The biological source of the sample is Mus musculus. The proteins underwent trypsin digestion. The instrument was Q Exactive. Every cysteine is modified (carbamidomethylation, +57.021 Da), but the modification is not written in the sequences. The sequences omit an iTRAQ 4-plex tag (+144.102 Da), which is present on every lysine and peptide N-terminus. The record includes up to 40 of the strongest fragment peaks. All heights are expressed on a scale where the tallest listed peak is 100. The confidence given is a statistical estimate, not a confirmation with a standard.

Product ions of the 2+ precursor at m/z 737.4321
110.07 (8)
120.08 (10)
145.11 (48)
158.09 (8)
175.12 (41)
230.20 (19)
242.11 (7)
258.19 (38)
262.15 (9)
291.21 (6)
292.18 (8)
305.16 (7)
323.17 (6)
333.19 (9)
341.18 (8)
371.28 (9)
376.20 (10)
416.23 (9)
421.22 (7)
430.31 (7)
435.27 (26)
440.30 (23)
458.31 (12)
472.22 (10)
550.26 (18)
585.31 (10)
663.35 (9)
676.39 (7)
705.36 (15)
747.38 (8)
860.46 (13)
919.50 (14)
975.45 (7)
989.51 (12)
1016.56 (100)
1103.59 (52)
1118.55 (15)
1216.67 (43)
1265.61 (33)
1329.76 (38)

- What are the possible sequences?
  1. LLSPGSVMLVSAR (confidence 0.99)

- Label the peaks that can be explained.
  1016.56: y10
1103.59: y11
145.11: tag ion
1216.67: y12
175.12: y1
258.19: b1
440.30: b3-H2O
230.20: a1
919.50: y9
458.31: b3
585.31: internal-PGSVML
472.22: internal-PGSVM
371.28: b2
333.19: y3
341.18: internal-PGSV
158.09: y1-NH3
676.39: y6
430.31: a3
242.11: internal-SPG

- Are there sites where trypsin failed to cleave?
  None present.

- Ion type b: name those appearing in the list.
  b1, b2 and b3.